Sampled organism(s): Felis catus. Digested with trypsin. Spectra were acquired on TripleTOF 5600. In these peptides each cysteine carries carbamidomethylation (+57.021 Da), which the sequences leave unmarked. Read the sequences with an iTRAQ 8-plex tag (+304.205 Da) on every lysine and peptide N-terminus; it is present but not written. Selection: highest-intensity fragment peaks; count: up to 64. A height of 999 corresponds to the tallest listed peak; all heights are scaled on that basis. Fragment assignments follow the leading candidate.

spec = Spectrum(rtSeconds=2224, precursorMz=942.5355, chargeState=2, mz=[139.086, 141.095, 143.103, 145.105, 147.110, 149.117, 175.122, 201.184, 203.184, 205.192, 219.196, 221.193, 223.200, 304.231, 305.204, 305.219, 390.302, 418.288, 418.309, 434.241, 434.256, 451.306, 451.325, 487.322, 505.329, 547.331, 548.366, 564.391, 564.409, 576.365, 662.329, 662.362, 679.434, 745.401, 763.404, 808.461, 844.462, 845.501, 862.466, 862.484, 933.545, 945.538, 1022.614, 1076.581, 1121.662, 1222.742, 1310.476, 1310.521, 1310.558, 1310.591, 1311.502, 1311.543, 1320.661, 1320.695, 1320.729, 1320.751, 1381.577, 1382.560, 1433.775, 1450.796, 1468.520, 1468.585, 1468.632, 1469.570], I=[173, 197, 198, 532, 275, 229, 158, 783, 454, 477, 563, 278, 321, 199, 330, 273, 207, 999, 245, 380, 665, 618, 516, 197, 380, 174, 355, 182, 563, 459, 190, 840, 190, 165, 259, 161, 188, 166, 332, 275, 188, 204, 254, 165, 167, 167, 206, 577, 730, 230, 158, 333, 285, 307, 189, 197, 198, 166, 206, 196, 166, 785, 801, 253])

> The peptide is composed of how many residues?
Length: 11 residues.

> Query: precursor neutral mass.
Multiplying (m/z − 1.00728) by 2 gives a neutral mass of 1883.056 Da.

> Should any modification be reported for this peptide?
None.

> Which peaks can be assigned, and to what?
[(451.325, "y1"), (564.409, "y2"), (679.434, "y3"), (808.461, "y4"), (1022.614, "y6"), (1121.662, "y7"), (1222.742, "y8"), (434.256, "b1"), (547.331, "b2"), (662.362, "b3"), (763.404, "b4"), (862.484, "b5"), (1320.695, "b9"), (1433.775, "b10"), (1320.729, "y9-NH3"), (745.401, "b4-H2O"), (844.462, "b5-H2O"), (945.538, "b6-H2O"), (933.545, "p-H2O²⁺")]

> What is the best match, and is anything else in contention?
ELDTVTLEDIK
ID confidence: 99%

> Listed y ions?
y1, y2, y3, y4, y6, y7 and y8.

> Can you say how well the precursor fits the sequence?
From the calculated m/z, 942.5429, an error of -7.9 ppm follows.